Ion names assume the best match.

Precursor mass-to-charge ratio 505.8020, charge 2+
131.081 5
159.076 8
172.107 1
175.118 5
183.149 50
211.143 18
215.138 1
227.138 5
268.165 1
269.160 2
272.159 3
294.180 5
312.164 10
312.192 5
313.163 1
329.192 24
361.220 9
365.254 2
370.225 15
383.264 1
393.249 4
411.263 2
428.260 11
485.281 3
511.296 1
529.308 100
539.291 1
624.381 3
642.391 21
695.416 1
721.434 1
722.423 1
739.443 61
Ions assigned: [(529.308, "y5"), (739.443, "y7"), (183.149, "int. IP-28"), (329.192, "y3"), (642.391, "y6"), (211.143, "int. IP"), (370.225, "y7^2"), (428.260, "y4"), (312.164, "y3-17"), (361.220, "y7-18^2"), (159.076, "b2"), (294.180, "int. PIT-18"), (175.118, "y1"), (131.081, "a2"), (312.192, "int. PIT"), (272.159, "b3"), (624.381, "y6-18"), (721.434, "y7-18"), (511.296, "y5-18"), (215.138, "int. IT"), (722.423, "y7-17")]
Peptide call: SAIPITVPGR - 99%
PTMs: none
Formula: C45H79N13O13
Explained intensity: 93%
Protein match: AT-rich interactive domain-containing protein 3A (ARID3A, Q99856)
Position in protein: 403-412
Taxon: Homo sapiens

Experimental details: The analysed material came from Homo sapiens. The spectra were recorded with HCD fragmentation.